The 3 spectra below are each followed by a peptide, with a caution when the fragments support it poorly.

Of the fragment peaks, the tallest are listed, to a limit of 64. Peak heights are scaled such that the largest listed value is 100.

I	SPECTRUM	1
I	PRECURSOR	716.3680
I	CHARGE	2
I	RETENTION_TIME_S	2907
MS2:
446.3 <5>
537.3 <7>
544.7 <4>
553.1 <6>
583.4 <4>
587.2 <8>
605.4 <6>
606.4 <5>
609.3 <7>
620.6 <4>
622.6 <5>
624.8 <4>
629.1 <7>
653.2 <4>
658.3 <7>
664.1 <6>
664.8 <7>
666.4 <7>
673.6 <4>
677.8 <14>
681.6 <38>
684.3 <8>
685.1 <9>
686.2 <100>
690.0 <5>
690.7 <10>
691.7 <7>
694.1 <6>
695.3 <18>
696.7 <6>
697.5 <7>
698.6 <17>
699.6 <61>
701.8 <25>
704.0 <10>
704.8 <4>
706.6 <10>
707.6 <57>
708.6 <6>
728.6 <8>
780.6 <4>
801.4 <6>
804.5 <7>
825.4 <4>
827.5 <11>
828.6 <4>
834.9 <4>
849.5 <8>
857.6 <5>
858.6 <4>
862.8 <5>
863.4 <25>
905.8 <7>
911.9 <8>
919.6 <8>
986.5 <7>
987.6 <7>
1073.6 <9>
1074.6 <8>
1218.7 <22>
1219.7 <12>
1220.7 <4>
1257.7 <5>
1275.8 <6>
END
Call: [Carbamidomethyl]-RPFFPFHSPSR, 75%
Measured neutral mass: 1430.721 Da
Annotated peaks:
446.3,y4+
583.4,y5+
587.2,b4-H2O+
605.4,b4+
684.3,b5-H2O+
707.6,precursor-H2O++
827.5,y7+
828.6,y7+ isotope
849.5,b6+
986.5,b7+
1073.6,b8+
1074.6,b8+ isotope
1218.7,y10+
1219.7,y10+ isotope
1257.7,b10+

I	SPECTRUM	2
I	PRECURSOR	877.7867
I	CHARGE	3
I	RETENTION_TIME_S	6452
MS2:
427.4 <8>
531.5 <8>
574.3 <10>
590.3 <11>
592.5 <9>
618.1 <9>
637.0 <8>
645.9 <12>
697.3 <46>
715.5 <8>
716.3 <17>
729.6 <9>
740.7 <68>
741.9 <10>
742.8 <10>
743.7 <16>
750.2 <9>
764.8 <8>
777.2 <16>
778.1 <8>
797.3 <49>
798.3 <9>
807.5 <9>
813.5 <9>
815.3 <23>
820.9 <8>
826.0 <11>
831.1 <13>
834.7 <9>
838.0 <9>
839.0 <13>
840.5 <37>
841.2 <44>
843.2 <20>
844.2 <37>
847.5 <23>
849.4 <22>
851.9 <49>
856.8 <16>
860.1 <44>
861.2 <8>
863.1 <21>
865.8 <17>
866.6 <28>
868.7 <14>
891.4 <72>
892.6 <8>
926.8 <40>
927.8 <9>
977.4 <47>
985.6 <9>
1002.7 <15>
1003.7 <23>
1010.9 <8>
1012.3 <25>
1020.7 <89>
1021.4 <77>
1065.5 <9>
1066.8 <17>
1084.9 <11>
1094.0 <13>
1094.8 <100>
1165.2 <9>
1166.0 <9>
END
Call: ESDLFSTATSLSPFYLRPPSFLR, 99%
PTMs: none
Error: +0.1 ppm
Source protein: Alpha-crystallin B chain (Cryab, P23927)
Measured neutral mass: 2630.338 Da
Stretches of unproven order: E1-L4, P13-Y15, L16-R17, P18-R23
Annotated peaks:
427.4,b4-H2O+
574.3,b5-H2O+
697.3,y11++
716.3,y6+
740.7,y12++
797.3,y13++
840.5,y14++
891.4,y15++
926.8,y16++
977.4,y17++
985.6,y8+
1020.7,y18++
1021.4,b10-H2O+
1094.0,y19++

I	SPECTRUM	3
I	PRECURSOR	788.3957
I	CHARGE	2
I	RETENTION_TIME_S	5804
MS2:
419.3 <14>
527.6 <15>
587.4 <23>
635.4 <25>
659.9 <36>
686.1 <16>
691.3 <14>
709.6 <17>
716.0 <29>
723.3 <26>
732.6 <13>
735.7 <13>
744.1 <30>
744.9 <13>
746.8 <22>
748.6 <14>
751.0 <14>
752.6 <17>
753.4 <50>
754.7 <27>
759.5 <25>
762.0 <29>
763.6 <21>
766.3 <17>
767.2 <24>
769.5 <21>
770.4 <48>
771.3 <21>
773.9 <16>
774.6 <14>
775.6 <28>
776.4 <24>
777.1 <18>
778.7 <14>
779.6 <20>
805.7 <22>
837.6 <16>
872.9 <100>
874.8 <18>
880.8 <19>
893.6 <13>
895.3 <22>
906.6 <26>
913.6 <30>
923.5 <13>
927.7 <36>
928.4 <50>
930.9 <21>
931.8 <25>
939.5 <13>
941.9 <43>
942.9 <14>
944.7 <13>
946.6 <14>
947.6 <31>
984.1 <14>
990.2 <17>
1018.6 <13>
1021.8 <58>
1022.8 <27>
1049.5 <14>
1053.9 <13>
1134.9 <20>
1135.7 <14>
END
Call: APSWIDTGLSEMRL, 99%
PTMs: none
Error: +0.4 ppm
Source protein: Alpha-crystallin B chain (Cryab, P23927)
Measured neutral mass: 1574.777 Da
Stretches of unproven order: A1-W4, S10-E11, M12-L14
Annotated peaks:
419.3,y3+
635.4,y5+
748.6,y6+
779.6,precursor-H2O++
805.7,y7+
906.6,y8+
1021.8,y9+
1022.8,y9+ isotope
1134.9,y10+
1135.7,y10+ isotope

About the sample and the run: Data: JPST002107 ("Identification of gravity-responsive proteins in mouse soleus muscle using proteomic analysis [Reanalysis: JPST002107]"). Sample source (organism): Mus musculus. Conditions of this sample: strain: C57BL/6J; material: soleus muscle; treatment: hypergravity. For digestion, trypsin was used. Note that the instrument was LTQ Orbitrap Elite. Expect fragment mass errors of up to 0.5 m/z.